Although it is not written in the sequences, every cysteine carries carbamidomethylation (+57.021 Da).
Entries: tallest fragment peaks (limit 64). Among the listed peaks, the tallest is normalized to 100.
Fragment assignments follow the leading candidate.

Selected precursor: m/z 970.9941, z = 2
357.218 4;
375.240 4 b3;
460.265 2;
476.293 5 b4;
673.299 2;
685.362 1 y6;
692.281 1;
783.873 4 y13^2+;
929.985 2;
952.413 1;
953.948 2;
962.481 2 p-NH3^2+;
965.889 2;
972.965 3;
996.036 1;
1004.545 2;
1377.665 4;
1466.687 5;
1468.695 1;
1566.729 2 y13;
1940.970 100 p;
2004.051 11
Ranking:
  FKVTPYDIYELNPDAR - 60%

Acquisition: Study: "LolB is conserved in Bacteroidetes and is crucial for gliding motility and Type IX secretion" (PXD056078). The sample analysed here came from Flavobacterium johnsoniae. Digestion was done with trypsin. Which instrument? timsTOF Pro.